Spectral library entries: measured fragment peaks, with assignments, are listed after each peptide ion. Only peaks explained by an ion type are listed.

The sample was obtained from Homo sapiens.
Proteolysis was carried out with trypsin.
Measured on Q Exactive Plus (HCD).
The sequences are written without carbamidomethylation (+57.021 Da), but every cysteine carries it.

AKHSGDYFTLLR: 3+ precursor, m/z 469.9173
- 110.0713 : 9 <imm. H>
- 120.0806 : 69 <imm. F>
- 136.0757 : 42 <imm. Y>
- 175.1189 : 27 <y_1>
- 187.1441 : 14 <int TL-CO>
- 215.1389 : 12 <int TL>
- 271.1772 : 9 <y_2-NH3>
- 288.2026 : 23 <y_2>
- 298.6439 : 7 <b_6++>
- 397.1485 : 12 <int HSGD>
- 401.2861 : 33 <y_3>
- 464.2509 : 7 <y_7++>
- 502.3349 : 100 <y_4>
- 596.2830 : 12 <b_6>
- 649.4031 : 23 <y_5>
- 759.3441 : 17 <b_7>
Confidence: 0.99

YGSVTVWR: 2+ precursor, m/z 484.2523
- 136.0757 : 93 <imm. Y>
- 159.0913 : 5 <imm. W>
- 159.1127 : 11 <int SV-CO>
- 175.1190 : 21 <y_1>
- 187.1071 : 5 <int SV>
- 193.0973 : 13 <a_2>
- 221.0919 : 29 <b_2>
- 288.1554 : 12 <int SVT>
- 290.1137 : 18 <b_3-H2O>
- 308.1249 : 16 <b_3>
- 330.6948 : 8 <y_5++>
- 344.1707 : 12 <y_2-NH3>
- 361.1950 : 20 <y_2>
- 365.2055 : 15 <y_6-H2O++>
- 460.2669 : 18 <y_3>
- 561.3138 : 92 <y_4>
- 660.3809 : 34 <y_5>
- 747.4145 : 61 <y_6>
- 786.4272 : 12 <y_7-H2O>
- 804.4362 : 100 <y_7>
Confidence: 0.99

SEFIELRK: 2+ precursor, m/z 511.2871
- 120.0807 : 28 <imm. F>
- 129.1019 : 18 <y_1-H2O>
- 147.1126 : 7 <y_1>
- 189.0865 : 40 <a_2>
- 217.0818 : 52 <b_2>
- 303.2134 : 25 <y_2>
- 329.7160 : 10 <y_5++>
- 364.1500 : 27 <b_3>
- 403.2505 : 36 <y_6++>
- 458.7674 : 8 <y_7-H2O++>
- 467.7719 : 6 <y_7++>
- 477.2372 : 7 <b_4>
- 545.3416 : 80 <y_4>
- 658.4239 : 60 <y_5>
- 805.4937 : 100 <y_6>
Confidence: 0.98

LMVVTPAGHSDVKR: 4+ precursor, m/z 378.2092
- 104.0527 : 13 <imm. M>
- 110.0713 : 28 <imm. H>
- 175.1205 : 59 <y_1>
- 217.1379 : 37 <a_2>
- 245.1333 : 52 <b_2>
- 259.1551 : 41 <y_4++>
- 303.2161 : 34 <y_2>
- 322.8443 : 21 <y_9+++>
- 344.2034 : 26 <b_3>
- 371.2074 : 23 <y_6++>
- 399.7212 : 25 <y_7++>
- 435.2351 : 57 <y_8++>
- 483.7601 : 100 <y_9++>
- 517.3165 : 22 <y_4>
- 604.3502 : 65 <y_5>
- 798.4269 : 40 <y_7>
- 869.4627 : 39 <y_8>
Confidence: 0.99

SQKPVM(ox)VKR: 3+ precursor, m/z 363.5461
- 175.1190 : 50 <y_1>
- 216.0989 : 21 <b_2>
- 303.2126 : 18 <y_2>
- 341.2241 : 75 <y_6-CH4SO++>
- 373.2235 : 70 <y_6++>
- 402.2810 : 33 <y_3>
- 405.2693 : 20 <y_7-CH4SO++>
- 437.2692 : 30 <y_7++>
- 485.3201 : 61 <y_4-CH4SO>
- 549.3171 : 31 <y_4>
- 648.3877 : 30 <y_5>
- 681.4421 : 100 <y_6-CH4SO>
- 745.4422 : 59 <y_6>
Confidence: 0.99